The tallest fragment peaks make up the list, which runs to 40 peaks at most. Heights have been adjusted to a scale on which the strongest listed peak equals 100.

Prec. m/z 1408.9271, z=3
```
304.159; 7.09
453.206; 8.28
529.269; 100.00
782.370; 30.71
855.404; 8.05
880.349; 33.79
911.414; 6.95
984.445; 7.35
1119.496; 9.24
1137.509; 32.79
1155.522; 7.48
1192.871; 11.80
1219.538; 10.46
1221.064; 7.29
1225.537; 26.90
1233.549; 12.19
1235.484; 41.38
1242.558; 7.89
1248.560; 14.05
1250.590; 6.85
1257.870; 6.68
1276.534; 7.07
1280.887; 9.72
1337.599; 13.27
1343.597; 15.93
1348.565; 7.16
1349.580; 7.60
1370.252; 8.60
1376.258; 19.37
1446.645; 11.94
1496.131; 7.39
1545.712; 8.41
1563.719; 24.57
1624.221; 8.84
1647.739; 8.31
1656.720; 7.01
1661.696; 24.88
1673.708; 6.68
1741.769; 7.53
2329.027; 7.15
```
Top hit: ASQPS[Phospho]PPAHEAGYSTLAQSYTSDHPSELPEEPSS[Phospho]PQER, probability 65%; alternatively AS[Phospho]QPSPPAHEAGYSTLAQSYTSDHPSELPEEPSS[Phospho]PQER, probability 15%; alternatively ASQPS[Phospho]PPAHEAGYSTLAQSYTSDHPSELPEEPS[Phospho]SPQER, probability 5%
Protein match: Microtubule-associated protein 2 (Map2, P15146); Location: 624-661
Fragment assignments (top candidate): 304.159 y2 | 529.269 y4 | 880.349 y7 | 1235.484 y10 | 1348.565 y11 | 1661.696 y14 | 782.370 y7-H3PO4 | 911.414 y8-H3PO4 | 1137.509 y10-H3PO4 | 1250.590 y11-H3PO4 | 1563.719 y14-H3PO4 | 453.206 b5-H3PO4 | 855.404 b9-H3PO4 | 984.445 b10-H3PO4 | 2329.027 b23-H3PO4 | 1233.549 b24-H3PO4 2+ | 1446.645 b28-H3PO4 2+ | 1624.221 b31-H3PO4 2+ | 1376.258 parent-H3PO4 3+ | 1349.580 y11 isotope

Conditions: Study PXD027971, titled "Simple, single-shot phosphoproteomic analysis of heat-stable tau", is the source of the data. The study covers Macaca mulatta and Rattus norvegicus. Digestion: trypsin. Instrument for these spectra: Q Exactive.